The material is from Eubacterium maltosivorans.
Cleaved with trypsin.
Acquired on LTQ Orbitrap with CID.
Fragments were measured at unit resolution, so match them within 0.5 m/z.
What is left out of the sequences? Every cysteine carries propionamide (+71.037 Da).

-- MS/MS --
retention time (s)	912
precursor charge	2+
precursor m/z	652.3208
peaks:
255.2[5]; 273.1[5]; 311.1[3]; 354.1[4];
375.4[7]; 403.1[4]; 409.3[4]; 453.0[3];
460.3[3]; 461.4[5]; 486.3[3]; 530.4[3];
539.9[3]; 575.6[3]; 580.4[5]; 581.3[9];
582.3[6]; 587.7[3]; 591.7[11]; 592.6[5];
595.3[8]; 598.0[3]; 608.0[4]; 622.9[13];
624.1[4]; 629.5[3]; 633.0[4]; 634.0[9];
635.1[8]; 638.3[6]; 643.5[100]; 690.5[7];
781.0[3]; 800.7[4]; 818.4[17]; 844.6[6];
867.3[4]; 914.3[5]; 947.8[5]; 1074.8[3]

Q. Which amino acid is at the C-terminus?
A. Lysine, symbol K.

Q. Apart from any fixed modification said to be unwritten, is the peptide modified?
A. The answer is no.

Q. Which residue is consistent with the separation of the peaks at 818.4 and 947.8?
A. The peaks are 129.4 apart, matching glutamate (E) with residue mass 129.0.

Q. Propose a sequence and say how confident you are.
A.
1. ENLEKDDELAK [99%]

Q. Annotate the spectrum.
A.
- 460.3: y4
- 486.3: b4
- 575.6: y5
- 643.5: p-18^2+
- 690.5: y6
- 800.7: y7-18
- 818.4: y7
- 844.6: b7
- 947.8: y8

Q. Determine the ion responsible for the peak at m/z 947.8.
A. At m/z 947.8: y8, corresponding to the last 8 residues (EKDDELAK), charge 1+.

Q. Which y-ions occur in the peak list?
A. y4, y5, y6, y7 and y8.

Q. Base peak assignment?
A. m/z 643.5 is labelled p-18^2+, which refers to the whole peptide after loss of water.